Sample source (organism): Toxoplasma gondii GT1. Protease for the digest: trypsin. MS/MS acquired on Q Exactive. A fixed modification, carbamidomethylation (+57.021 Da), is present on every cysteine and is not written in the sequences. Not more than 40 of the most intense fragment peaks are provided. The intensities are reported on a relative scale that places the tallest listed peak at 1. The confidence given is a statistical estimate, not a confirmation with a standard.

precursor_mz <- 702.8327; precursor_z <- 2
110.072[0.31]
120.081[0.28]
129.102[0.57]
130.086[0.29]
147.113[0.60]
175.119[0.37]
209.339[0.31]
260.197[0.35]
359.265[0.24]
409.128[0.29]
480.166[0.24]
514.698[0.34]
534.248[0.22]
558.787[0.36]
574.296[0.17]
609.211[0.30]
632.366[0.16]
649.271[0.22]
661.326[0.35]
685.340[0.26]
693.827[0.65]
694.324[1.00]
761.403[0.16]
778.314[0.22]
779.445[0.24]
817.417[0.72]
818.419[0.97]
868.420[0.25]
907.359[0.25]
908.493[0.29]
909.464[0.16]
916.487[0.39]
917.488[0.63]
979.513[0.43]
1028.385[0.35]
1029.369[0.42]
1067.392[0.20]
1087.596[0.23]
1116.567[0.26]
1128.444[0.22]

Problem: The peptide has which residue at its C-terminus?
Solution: Lysine, symbol K.

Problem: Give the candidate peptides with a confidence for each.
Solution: QCHAEFTGDVLK
Estimated confidence: 0.99

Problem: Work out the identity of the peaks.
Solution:
110.072  imm(H)
120.081  imm(F)
129.102  y1-H2O
130.086  y1-NH3
147.113  y1
260.197  y2
359.265  y3
409.128  b3-NH3
480.166  b4-NH3
514.698  b9-H2O++
558.787  y10++
609.211  b5-NH3
632.366  y6
693.827  precursor-H2O++
694.324  precursor-NH3++
979.513  y9
1028.385  b9-H2O
1029.369  b9-NH3
1116.567  y10
1128.444  b10-NH3
Probable second peptide in the scan: GSTAGLVGVSPSSQR/2 at m/z 701.87, with y1 175.119, y5 574.296, y6 661.326, y8 817.417, y9 916.487